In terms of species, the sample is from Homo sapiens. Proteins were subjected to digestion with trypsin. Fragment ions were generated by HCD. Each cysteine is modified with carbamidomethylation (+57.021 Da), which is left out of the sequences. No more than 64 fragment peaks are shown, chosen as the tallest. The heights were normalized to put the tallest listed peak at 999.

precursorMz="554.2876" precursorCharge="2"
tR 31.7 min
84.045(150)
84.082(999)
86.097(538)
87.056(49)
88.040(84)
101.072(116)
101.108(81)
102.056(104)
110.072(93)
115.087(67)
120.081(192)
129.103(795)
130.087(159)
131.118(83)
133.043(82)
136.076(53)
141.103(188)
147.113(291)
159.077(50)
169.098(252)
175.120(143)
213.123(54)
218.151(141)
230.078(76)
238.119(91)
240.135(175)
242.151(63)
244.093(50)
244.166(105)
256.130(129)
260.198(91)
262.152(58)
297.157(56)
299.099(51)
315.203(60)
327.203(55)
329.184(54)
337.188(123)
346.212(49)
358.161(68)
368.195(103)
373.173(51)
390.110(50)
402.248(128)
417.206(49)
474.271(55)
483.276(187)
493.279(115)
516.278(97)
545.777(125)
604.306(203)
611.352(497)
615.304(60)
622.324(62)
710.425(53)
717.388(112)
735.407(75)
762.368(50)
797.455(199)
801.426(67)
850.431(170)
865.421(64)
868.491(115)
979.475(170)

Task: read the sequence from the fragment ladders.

Since the precursor at m/z 554.2876 has charge 2+, its neutral mass is 1106.561 Da.

Starting from water plus a proton (19.018), the y series reads from the C-terminus:
y1 147.113: +128.095 = K
y2 218.151: +71.038 = A
y3 346.212: +128.061 = Q
y4 493.279: +147.067 = F
y5 622.324: +129.045 = E
y6 735.407: +113.083 = L/I
y7 850.431: +115.024 = D
y8 979.475: +129.044 = E
Last y -> MH+ (whole peptide): 128.09 = K

Beginning at a proton (1.007), read the b ions from the N-terminus:
b 373.173: +372.166 = a mass that would fit W + W
b 615.304: +242.131 = a gap consistent with E + L/I, or K + N
b 762.368: +147.064 = F
Gap from the last b ion to MH+ - H2O: 327.19 = an unread stretch

matched_peptide = KEDLEFQAK; calculated_mass = 1106.561 Da. The steps do not tell L from I, so the letters chosen there are not shown by the ladders.

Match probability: 0.99
Peak identities:
  84.05 immonium E-H2O
  84.08 immonium K-NH3
  86.10 immonium L/I
  88.04 immonium D
  101.07 immonium Q
  101.11 a_1
  102.06 immonium E
  120.08 immonium F
  129.10 y_1-H2O
  130.09 y_1-NH3
  147.11 y_1
  218.15 y_2
  240.14 b_2-H2O
  329.18 y_3-NH3
  346.21 y_3
  358.16 internal EDL
  373.17 b_3
  417.21 y_7-NH3++
  493.28 y_4
  545.78 p-NH3++
  604.31 y_5-H2O
  615.30 b_5
  622.32 y_5
  717.39 y_6-H2O
  735.41 y_6
  762.37 b_6
  850.43 y_7
  979.48 y_8